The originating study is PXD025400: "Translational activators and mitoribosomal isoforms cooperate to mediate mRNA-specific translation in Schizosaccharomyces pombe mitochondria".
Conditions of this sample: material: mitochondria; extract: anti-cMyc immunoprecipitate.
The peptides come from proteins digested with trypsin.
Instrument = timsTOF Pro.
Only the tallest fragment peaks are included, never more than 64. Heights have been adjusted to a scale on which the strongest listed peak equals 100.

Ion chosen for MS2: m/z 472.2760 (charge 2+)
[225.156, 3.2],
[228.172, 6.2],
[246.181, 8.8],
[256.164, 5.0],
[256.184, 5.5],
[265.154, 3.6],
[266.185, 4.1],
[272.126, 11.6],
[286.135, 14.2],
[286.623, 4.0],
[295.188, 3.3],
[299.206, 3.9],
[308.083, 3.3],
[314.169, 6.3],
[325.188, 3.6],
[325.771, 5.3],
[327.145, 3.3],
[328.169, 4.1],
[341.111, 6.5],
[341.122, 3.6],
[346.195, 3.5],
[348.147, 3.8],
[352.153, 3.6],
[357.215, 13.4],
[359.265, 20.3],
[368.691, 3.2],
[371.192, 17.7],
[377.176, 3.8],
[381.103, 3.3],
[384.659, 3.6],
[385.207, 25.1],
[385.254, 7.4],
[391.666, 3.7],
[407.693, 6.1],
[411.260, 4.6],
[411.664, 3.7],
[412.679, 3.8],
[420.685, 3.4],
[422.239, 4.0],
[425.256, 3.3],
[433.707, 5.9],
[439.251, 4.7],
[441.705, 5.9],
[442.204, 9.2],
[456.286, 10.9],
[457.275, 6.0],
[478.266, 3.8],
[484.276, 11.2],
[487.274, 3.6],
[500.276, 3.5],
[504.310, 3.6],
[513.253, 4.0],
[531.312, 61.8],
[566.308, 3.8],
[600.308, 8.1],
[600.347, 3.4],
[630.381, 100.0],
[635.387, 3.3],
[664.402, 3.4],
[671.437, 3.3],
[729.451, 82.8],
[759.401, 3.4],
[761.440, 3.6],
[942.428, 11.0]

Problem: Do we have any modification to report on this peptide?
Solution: No, nothing to report.

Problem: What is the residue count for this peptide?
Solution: Number of residues: 9.

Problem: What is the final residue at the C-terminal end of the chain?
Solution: Lysine (K)

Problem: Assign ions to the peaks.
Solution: y2 +VK = 246.181, y3 +I = 359.265, y5 +GD = 531.312, y6 +V = 630.381, y7 +V = 729.451, b3 +DVV = 314.169, y2-H2O = 228.172, internal VVG = 256.164, internal VVGD = 371.192, internal VGDI = 385.207

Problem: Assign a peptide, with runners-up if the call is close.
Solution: DVVVGDIVK [99%]

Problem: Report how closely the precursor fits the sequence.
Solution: With a calculated m/z of 472.2766, the error comes to -1.2 ppm.

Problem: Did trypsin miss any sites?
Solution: None were missed.